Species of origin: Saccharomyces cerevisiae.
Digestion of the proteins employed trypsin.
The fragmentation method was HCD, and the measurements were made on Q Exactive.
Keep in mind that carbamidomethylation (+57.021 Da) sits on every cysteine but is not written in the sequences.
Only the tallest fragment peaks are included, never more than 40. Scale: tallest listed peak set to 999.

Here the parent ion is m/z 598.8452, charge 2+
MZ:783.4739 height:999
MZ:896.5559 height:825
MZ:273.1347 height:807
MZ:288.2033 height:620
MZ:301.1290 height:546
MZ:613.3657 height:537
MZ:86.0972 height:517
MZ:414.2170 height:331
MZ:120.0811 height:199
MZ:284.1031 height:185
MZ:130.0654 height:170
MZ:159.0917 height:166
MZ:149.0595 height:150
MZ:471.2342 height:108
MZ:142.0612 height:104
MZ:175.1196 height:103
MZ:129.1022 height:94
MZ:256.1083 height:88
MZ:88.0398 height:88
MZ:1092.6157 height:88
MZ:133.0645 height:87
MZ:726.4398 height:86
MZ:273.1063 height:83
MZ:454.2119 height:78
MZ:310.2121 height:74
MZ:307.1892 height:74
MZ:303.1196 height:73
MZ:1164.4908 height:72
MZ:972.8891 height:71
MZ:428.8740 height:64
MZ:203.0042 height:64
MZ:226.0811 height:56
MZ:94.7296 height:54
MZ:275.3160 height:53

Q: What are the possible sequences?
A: NWLGLPIDIR
Confidence in the match: high
Lower-ranked matches: none found

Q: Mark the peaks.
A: y1 at 175.1196, y2 at 288.2033, y5 at 613.3657, y5++ at 307.1892, y7 at 783.4739, y8 at 896.5559, b2 at 301.1290, b3 at 414.2170, b4 at 471.2342, b2-NH3 at 284.1031, b4-NH3 at 454.2119, a2 at 273.1347, Imm-L/I at 86.0972, Imm-D at 88.0398, Imm-W at 159.0917

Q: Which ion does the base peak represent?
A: Peak at m/z 783.4739, assigned y7: the last 7 residues (GLPIDIR), charge 1+.

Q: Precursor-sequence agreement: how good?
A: The m/z calculates to 598.8429, so the error is +3.8 ppm.

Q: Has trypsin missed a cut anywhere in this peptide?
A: Zero missed sites.

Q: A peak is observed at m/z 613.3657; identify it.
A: The identity of the m/z 613.3657 peak is y5: the last 5 residues (PIDIR), charge 1+.